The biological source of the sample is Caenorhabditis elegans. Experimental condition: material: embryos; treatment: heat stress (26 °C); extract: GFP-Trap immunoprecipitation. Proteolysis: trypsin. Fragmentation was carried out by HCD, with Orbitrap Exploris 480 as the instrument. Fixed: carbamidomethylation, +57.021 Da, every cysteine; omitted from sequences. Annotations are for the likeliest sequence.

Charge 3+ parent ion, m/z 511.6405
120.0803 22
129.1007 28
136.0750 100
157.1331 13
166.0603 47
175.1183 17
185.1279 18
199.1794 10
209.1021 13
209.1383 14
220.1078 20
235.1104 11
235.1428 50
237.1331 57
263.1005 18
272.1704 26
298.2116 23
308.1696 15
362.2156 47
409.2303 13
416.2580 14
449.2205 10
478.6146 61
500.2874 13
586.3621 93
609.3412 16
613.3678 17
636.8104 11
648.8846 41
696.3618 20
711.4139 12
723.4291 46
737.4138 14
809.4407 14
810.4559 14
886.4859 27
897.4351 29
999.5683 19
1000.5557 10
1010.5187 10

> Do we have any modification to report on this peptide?
Modifications to report: none.

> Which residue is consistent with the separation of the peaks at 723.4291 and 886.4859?
Observed 163.0568, residue mass 163.0633, matched to tyrosine (Y).

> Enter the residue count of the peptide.
13 amino acid residues.

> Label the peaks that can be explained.
immonium Y at 136.0750, internal AL-28 at 157.1331, y(1) at 175.1183, internal AL at 185.1279, internal HA at 209.1021, a(2) at 209.1383, b(2) at 237.1331, internal ALL at 298.2116, b(3) at 308.1696, y(6)^2 at 362.2156, y(3) at 416.2580, y(12)^3 at 478.6146, y(8)^2 at 500.2874, y(5) at 586.3621, y(10)^2 at 613.3678, y(11)^2 at 648.8846, y(6) at 723.4291, y(7) at 886.4859, y(8) at 999.5683

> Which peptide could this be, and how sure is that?
VHALLLYHGLLQR (very strong)